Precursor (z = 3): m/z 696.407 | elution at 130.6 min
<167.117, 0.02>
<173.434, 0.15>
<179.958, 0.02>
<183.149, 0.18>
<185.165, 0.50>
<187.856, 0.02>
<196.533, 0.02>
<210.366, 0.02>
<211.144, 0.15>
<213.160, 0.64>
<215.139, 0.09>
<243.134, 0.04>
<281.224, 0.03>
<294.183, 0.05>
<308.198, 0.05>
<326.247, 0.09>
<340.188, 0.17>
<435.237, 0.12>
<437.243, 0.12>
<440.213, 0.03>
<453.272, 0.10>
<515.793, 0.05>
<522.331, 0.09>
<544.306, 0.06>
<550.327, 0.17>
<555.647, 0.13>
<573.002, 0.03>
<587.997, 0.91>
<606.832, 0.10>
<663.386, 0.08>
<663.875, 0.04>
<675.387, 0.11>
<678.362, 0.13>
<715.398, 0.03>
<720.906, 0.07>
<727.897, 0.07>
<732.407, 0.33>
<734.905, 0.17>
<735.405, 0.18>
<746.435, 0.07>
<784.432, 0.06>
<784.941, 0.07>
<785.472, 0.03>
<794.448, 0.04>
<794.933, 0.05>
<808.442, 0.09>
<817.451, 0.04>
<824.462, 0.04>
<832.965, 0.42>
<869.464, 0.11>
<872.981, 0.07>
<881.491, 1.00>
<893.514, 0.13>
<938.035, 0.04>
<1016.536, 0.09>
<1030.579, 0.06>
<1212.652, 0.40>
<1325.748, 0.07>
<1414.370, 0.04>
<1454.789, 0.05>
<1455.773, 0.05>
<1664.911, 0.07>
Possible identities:
1. LVLPPLELPVFHGPGNLFK, probability 0.99
Calculated monoisotopic mass: 2086.1979 Da
Species: Mus musculus
Neutral mass: 2086.199 Da
Residues whose order the peaks leave open: L1-V2, P9-V10, P14-L17, F18-K19
Peak assignments: 183.149 int(LP-CO), 185.165 a(2), 211.144 int(LP), 213.160 b(2), 215.139 int(LE-CO), 243.134 int(LE), 294.183 y(2), 308.198 int(LPP), 326.247 b(3), 340.188 int(PLE), 435.237 y(8)²⁺, 437.243 int(PPLE), 453.272 int(PLEL), 550.327 int(PPLEL), 587.997 y(16)³⁺, 606.832 y(11)²⁺, 675.387 y(6), 727.897 y(13)²⁺, 732.407 y(7), 746.435 b(14)-H2O²⁺, 784.432 y(14)²⁺, 784.941 y(14)²⁺ 13C, 824.462 y(15)-NH3²⁺, 832.965 y(15)²⁺, 869.464 y(8), 872.981 y(16)-NH3²⁺, 881.491 y(16)²⁺, 938.035 y(17)²⁺, 1016.536 y(9), 1212.652 y(11), 1325.748 y(12), 1454.789 y(13), 1455.773 y(13) 13C, 1664.911 y(15)

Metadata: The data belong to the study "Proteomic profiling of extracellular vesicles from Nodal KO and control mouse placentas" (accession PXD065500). Organism: Mus musculus. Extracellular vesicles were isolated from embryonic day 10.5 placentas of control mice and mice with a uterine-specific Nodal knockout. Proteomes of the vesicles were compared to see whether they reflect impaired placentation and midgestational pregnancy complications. The sample: material: placental extracellular vesicles; time: embryonic day 10.5; extract: size exclusion chromatography EVs, gel band. The digesting enzyme was trypsin. Instrument = Orbitrap Fusion.